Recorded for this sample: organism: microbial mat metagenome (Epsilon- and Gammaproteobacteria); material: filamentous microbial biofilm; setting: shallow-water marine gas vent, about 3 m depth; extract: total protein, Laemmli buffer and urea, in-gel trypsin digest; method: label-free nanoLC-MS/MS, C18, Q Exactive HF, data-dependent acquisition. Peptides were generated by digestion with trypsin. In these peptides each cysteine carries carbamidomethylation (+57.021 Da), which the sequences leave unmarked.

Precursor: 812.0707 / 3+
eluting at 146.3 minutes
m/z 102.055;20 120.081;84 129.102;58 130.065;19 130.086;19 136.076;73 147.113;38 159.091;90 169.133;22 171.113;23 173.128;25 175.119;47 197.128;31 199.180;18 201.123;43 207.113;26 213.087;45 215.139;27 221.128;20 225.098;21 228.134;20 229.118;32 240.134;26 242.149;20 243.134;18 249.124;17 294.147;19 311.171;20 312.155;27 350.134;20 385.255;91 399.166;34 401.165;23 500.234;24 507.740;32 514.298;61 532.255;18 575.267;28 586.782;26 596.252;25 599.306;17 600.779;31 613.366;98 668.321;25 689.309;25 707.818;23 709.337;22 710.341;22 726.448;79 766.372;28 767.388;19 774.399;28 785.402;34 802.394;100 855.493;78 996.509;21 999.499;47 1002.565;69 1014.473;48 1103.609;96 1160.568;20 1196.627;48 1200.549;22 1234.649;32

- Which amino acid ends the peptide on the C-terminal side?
  R, that is, arginine.

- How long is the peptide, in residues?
  Peptide length = 21 residues.

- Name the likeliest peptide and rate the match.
  1. SHHNVGGLPDWMTFELVEPLR, probability 99%

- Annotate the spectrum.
  802.394 (b8), 613.366 (y5), 1103.609 (y9), 385.255 (y3), 159.091 (Imm-W), 120.081 (Imm-F), 726.448 (y6), 855.493 (y7), 1002.565 (y8), 514.298 (y4), 1014.473 (b10), 175.119 (y1), 213.087 (PD internal), 201.123 (VE-CO internal), 399.166 (PDW internal), 1234.649 (y10), 229.118 (VE internal), 507.740 (b10 2+), 600.779 (b11 2+), 575.267 (b5), 774.399 (a8), 215.139 (EL-CO internal), 689.309 (b7), 707.818 (b13-H2O 2+), 171.113 (GL internal), 1200.549 (b11), 225.098 (b2), 221.128 (TF-CO internal), 228.134 (GGL internal), 102.055 (Imm-E), 243.134 (EL internal), 249.124 (TF internal)

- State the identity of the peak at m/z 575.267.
  m/z 575.267 corresponds to b5, i.e. the first 5 residues (SHHNV), charge 1+.

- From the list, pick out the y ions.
  y1, y3, y4, y5, y6, y7, y8, y9 and y10.

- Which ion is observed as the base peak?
  The m/z 802.394 peak is b8, meaning the first 8 residues (SHHNVGGL), charge 1+.

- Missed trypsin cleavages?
  No missed cleavages.